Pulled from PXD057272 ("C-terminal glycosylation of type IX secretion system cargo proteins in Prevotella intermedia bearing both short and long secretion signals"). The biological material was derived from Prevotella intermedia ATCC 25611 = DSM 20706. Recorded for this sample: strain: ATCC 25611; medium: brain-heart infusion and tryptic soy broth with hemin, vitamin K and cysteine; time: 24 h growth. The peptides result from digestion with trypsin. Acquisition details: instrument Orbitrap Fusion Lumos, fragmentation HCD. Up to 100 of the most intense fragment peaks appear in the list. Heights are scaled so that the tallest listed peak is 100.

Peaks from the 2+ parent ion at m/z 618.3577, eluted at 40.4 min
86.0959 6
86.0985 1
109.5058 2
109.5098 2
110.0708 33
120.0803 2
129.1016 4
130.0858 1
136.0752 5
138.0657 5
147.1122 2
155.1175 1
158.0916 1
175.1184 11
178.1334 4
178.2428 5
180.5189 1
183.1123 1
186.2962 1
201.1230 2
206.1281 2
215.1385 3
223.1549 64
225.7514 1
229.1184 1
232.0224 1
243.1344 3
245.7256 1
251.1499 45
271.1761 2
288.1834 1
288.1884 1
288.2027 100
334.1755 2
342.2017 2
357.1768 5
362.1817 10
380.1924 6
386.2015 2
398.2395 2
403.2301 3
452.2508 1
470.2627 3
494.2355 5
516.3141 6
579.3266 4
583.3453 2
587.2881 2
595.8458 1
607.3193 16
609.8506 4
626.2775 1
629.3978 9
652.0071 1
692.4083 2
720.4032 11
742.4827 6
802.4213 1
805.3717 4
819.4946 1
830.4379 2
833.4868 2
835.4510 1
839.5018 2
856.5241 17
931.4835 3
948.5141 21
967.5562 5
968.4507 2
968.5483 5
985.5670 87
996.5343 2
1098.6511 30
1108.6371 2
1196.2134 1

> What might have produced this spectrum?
{"HIENLIIDIR": "near certain"}

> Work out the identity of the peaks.
m/z 288.2027: y2
m/z 985.5670: y8
m/z 223.1549: a2
m/z 251.1499: b2
m/z 110.0708: immonium H
m/z 1098.6511: y9
m/z 948.5141: b8
m/z 856.5241: y7
m/z 607.3193: b5
m/z 175.1184: y1
m/z 720.4032: b6
m/z 362.1817: b3-H2O
m/z 629.3978: y5
m/z 86.0959: immonium L/I
m/z 742.4827: y6
m/z 516.3141: y4
m/z 380.1924: b3
m/z 968.5483: y8-NH3
m/z 494.2355: b4
m/z 967.5562: y8-H2O
m/z 357.1768: internal IEN
m/z 609.8506: p-NH3 2+
m/z 579.3266: a5
m/z 215.1385: internal IE-CO
m/z 243.1344: internal IE
m/z 470.2627: internal IENL
m/z 403.2301: y3
m/z 931.4835: b8-NH3
m/z 833.4868: b7
m/z 271.1761: y2-NH3
m/z 386.2015: y3-NH3
m/z 692.4083: a6
m/z 201.1230: internal ID-CO
m/z 839.5018: y7-NH3
m/z 342.2017: internal IID
m/z 229.1184: internal ID
m/z 158.0916: y1-NH3

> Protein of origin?
Peptidase S41 (D2S45_08165, A0A3R8I775), residues 267 to 276; it is shared, with other genes numbering 7.

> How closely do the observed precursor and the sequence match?
By calculation the m/z is 618.3590, which means an error of -2.0 ppm.

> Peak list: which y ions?
y1, y2, y3, y4, y5, y6, y7, y8 and y9.